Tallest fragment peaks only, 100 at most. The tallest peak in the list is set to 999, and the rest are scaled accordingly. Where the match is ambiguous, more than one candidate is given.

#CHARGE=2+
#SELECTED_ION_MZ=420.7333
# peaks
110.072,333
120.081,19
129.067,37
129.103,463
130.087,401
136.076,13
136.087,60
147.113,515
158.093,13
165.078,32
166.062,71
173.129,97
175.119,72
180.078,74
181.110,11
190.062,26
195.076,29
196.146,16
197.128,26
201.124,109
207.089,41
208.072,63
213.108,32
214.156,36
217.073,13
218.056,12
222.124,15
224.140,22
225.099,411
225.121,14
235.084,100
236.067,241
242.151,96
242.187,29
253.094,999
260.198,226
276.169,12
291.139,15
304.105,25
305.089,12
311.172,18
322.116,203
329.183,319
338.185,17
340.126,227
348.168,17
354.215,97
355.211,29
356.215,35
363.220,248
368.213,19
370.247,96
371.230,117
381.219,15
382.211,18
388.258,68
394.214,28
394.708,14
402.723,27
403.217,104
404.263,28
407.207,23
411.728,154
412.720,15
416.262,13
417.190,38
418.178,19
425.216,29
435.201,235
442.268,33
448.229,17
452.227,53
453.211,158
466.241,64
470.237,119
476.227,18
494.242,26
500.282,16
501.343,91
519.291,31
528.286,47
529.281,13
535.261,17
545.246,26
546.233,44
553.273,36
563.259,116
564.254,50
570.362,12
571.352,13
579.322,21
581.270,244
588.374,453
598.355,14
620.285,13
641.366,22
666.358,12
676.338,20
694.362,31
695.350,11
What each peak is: y1 +K = 147.113, y2 +I = 260.198, y3 +Q = 388.258, y4 +I = 501.343, y5 +S = 588.374, y6++ +H = 363.220, b2 +DH = 253.094, b3 +S = 340.126, b4 +I = 453.211, b5 +Q = 581.270, b5++ = 291.139, y1-H2O = 129.103, y1-NH3 = 130.087, y2-H2O = 242.187, y3-H2O = 370.247, y3-NH3 = 371.230, y5-H2O = 570.362, y5-NH3 = 571.352, y6-H2O++ = 354.215, b2-H2O = 235.084, b3-H2O = 322.116, b4-H2O = 435.201, b5-H2O = 563.259, b6-H2O = 676.338, a2 = 225.099, a4 = 425.216, a5 = 553.273, parent-H2O++ = 411.728, int. SI-CO = 173.129, int. SI = 201.124, int. IQ-CO = 214.156, int. IQ = 242.151, int. SIQ-H2O = 311.172, int. SIQ = 329.183, int. HSI = 338.185, int. SIQI = 442.268, int. HSIQ = 466.241, imm. H = 110.072
Peptide: DHSIQIK
Reliability: 99%
Modifications: none
Molecular formula: C36H61N11O12
Explained intensity: 77%
Bonds covered: 6 of 6
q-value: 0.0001
From protein: Laminin subunit alpha-3 (LAMA3, Q16787)
Measured neutral mass: 839.452 Da
Order not fixed by the main ion series: none

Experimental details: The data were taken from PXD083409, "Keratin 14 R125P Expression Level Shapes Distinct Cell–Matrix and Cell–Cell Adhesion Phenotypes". The sample was taken from Homo sapiens. Experimental condition: material: integrin adhesion complexes from keratinocytes; time: 72 h culture; extract: DTBP-crosslinked integrin adhesion complex isolation, in-gel trypsin digestion. The peptides result from digestion with trypsin. The experiment used Q Exactive HF as its mass spectrometer.